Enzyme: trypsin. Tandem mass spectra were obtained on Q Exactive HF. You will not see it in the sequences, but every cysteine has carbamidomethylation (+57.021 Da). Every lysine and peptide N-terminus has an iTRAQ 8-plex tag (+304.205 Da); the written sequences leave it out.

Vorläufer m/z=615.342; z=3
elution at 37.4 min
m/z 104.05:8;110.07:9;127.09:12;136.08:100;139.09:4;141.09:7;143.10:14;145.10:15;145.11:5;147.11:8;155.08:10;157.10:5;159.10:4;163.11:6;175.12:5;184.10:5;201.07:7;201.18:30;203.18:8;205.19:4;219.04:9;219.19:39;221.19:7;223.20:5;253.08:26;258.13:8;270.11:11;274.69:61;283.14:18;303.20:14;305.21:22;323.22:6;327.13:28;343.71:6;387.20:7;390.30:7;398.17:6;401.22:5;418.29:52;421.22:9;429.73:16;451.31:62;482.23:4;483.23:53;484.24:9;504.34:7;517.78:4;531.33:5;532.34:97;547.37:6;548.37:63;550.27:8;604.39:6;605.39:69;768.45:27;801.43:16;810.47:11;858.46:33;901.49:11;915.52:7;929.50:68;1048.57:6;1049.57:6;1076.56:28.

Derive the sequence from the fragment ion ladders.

The precursor has m/z 615.342 and charge 3+, which gives a neutral mass of 1843.004 Da.

y series, reading in from the C-terminus, initial value water plus a proton (19.018):
y1 451.31: +432.29 = K(+304.21)
y2 548.37: +97.06 = P
y3 605.39: +57.02 = G
y4 768.45: +163.06 = Y
y5 915.52: +147.07 = F
From the last y ion up to MH+: 928.49 = an open gap

The b-ion series, read from the N-terminus, with a start of 1.007 (one proton):
b1 418.29: +417.28 = L/I with the terminal +304.21
b2 532.34: +114.05 = N
b? 801.43: +269.09 = an open gap
b? 858.46: +57.03 = G
b? 929.50: +71.04 = A
b? 1076.56: +147.06 = F

These singly charged ions give only part of the sequence: LN<gap 269.09>GAFYGPK. Mass does not tell L from I, so L stands for either.

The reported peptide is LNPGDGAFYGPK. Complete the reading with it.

Gap 269.09 -> PGD (269.101)
Its calculated mass is 1843.009 Da, and the precursor gives 1843.004.

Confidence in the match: 0.99
Assigned peaks: [(127.09, "internal-PG-CO"), (136.08, "immonium Y"), (155.08, "internal-PG"), (270.11, "internal-PGD"), (274.69, "y2++"), (303.20, "y3++"), (305.21, "cleaved tag"), (327.13, "internal-PGDG"), (390.30, "a1"), (398.17, "internal-PGDGA"), (418.29, "b1"), (451.31, "y1"), (504.34, "a2"), (532.34, "b2"), (548.37, "y2"), (605.39, "y3"), (768.45, "y4"), (801.43, "b5"), (858.46, "b6"), (915.52, "y5"), (929.50, "b7"), (1048.57, "a8"), (1049.57, "a8 isotope"), (1076.56, "b8")]